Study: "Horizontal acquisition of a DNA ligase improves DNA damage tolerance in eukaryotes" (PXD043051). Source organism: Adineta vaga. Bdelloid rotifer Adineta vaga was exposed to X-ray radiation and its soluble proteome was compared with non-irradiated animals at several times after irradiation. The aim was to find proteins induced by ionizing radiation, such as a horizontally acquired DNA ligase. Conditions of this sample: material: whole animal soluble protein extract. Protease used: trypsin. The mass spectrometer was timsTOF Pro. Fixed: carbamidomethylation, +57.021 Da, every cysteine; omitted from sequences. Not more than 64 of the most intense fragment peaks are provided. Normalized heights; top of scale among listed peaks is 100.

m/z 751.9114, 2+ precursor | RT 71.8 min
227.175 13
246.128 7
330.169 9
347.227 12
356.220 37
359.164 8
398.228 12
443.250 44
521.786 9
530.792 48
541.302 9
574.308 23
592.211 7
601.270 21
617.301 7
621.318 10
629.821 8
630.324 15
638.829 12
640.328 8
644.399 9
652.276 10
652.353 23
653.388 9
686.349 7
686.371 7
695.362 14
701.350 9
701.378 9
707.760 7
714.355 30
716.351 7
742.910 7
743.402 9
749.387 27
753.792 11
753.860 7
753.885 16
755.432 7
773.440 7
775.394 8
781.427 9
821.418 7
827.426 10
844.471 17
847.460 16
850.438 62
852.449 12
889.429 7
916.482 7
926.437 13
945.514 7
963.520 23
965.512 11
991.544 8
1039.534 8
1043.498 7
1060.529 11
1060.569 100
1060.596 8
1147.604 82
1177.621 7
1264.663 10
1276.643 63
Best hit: LLESPLTCELLSK
How sure: 99%
Calculated monoisotopic mass: 1501.8062 Da | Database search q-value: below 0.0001 | Observed mass: 1501.808 Da | Order not shown by the fragments: C8-E9, L11-K13
Fragment assignments: 227.175 = b2, 330.169 = internal-LES, 347.227 = y3, 356.220 = b3, 443.250 = b4, 521.786 = y9-H2O++, 530.792 = y9++, 574.308 = y10++, 601.270 = internal-PLTCE, 629.821 = y11-H2O++, 630.324 = y11-NH3++, 638.829 = y11++, 653.388 = b6, 686.371 = y12-H2O++, 695.362 = y12++, 714.355 = internal-PLTCEL, 742.910 = p-H2O++, 743.402 = p-NH3++, 749.387 = y6, 850.438 = y7, 945.514 = y8-H2O, 963.520 = y8, 1043.498 = b9, 1060.569 = y9, 1147.604 = y10, 1276.643 = y11